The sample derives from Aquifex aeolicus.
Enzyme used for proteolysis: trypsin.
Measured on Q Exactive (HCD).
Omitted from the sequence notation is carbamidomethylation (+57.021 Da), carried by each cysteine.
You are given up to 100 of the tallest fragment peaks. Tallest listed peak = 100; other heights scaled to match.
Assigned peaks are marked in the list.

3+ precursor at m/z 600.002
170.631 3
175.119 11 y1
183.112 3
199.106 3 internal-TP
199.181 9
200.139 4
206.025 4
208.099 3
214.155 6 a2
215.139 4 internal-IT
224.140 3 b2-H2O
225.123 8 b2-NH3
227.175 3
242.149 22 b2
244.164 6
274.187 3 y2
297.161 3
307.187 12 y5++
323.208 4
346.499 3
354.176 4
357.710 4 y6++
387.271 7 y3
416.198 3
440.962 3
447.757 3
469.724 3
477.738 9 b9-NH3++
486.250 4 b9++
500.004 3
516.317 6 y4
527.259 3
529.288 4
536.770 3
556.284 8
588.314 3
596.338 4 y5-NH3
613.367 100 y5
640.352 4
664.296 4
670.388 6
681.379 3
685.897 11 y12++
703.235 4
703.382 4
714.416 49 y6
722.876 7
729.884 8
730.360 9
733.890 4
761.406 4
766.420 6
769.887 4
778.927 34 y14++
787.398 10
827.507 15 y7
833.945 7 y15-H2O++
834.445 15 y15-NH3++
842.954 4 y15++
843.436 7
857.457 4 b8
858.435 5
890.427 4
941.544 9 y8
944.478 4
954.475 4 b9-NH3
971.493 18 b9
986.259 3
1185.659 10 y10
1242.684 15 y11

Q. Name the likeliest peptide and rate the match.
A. LQGEKGPFNITPELVR
Confidence: 99%

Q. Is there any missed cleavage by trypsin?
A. missed=1; after K5.

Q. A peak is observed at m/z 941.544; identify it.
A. m/z 941.544 is y8: the last 8 residues (NITPELVR), charge 1+.

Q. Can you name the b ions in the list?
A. b2, b8 and b9.